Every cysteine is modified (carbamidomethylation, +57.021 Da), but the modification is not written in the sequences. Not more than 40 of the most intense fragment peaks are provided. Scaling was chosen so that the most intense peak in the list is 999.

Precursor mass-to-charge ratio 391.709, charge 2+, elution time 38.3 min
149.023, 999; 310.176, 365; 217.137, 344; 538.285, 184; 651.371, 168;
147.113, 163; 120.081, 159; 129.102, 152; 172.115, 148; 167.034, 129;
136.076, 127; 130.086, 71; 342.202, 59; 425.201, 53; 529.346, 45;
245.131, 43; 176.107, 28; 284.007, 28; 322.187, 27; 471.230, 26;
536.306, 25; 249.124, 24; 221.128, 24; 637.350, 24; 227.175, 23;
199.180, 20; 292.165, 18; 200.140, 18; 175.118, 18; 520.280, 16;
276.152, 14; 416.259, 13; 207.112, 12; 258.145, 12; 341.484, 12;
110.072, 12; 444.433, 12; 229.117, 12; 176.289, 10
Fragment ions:
| m/z | ion |
|---|---|
| 147.113 | y1 |
| 310.176 | y2 |
| 425.201 | y3 |
| 538.285 | y4 |
| 651.371 | y5 |
| 245.131 | b2 |
| 129.102 | y1-H2O |
| 130.086 | y1-NH3 |
| 292.165 | y2-H2O |
| 520.280 | y4-H2O |
| 217.137 | a2 |
| 199.180 | internal-LL-CO |
| 227.175 | internal-LL |
| 229.117 | internal-LD |
| 342.202 | internal-LLD |
| 136.076 | immonium Y |
Candidate: MLLDYK
Est. probability: 99%
Formula: C36H59N7O10S; Calculated mass: 781.4044 Da; Explained intensity: 50%; Bond coverage: 5 of 5; Taxon: Homo sapiens; Order taken from the database: none

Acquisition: Species: Homo sapiens. Digested with trypsin. Fragmentation technique: HCD.